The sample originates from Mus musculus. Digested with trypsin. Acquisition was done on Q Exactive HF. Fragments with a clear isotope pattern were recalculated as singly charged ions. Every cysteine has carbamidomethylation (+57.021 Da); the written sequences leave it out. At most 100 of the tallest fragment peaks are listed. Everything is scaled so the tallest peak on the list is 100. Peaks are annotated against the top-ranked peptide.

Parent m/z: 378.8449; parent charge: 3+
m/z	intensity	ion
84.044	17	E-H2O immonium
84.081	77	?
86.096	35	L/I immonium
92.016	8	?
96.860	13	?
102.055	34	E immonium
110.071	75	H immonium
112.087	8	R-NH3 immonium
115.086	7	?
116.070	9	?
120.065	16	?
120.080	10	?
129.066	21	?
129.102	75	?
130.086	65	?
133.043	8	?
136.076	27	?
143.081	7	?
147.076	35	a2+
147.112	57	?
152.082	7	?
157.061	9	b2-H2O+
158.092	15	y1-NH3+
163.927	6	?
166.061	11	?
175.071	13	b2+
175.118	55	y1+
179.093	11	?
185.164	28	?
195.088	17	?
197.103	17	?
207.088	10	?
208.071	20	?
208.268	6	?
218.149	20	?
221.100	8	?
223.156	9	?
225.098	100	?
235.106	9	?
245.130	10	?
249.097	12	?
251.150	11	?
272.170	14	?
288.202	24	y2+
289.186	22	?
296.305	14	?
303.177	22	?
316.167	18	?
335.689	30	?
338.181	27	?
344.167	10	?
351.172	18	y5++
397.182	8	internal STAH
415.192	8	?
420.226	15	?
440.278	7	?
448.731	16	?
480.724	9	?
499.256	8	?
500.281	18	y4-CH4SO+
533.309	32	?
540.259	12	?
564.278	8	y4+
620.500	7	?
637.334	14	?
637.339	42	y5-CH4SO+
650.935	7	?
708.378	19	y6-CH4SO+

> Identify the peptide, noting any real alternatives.
#1 SSSTAHM[Oxidation]ELR 99%

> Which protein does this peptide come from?
Immunoglobulin heavy variable V1-20 (Ighv1-20, A0A0A6YX66), residues 94 to 103 (not unique: other genes encoding it, 3).

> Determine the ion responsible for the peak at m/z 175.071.
m/z: 175.071 | Ion: b2+ | Description: the first 2 residues (SS), charge 1+

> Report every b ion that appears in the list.
b2.